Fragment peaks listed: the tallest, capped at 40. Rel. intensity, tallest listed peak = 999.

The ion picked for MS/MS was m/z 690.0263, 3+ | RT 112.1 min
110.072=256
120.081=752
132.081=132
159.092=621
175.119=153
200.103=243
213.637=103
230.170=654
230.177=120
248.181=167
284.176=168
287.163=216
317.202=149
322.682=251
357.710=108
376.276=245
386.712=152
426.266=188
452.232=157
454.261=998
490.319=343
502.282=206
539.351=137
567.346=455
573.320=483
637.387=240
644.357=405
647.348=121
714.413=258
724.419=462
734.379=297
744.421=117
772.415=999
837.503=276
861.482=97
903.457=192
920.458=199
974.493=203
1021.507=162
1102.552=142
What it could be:
- [TMT6plex]-SHIFFWTWSGNSLTR (99%)
PTMs: a TMT 6/10/11-plex tag on the N-terminus
Molecular formula: C95[13C]4H139N24[15N]O24
Calculated mass: 2067.0529 Da
Bonds covered: 10 of 14
Species: Homo sapiens
Residues the ladder does not order: G10-T14
Fragment assignments:
* 110.072 = imm. H
* 120.081 = imm. F
* 159.092 = imm. W
* 175.119 = y1
* 230.170 = whole tag
* 284.176 = b3(2+)
* 317.202 = b1
* 357.710 = b4(2+)
* 426.266 = a2
* 454.261 = b2
* 539.351 = a3
* 567.346 = b3
* 647.348 = y6
* 714.413 = b4
* 734.379 = y7
* 861.482 = b5
* 920.458 = y8
* 1021.507 = y9

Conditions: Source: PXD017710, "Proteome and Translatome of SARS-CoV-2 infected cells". Derived from Homo sapiens. Experimental condition: run type: fraction series; material: cells; fraction: 8. The peptides come from proteins digested with trypsin. Fragmentation was carried out by HCD, with Q Exactive HF as the instrument.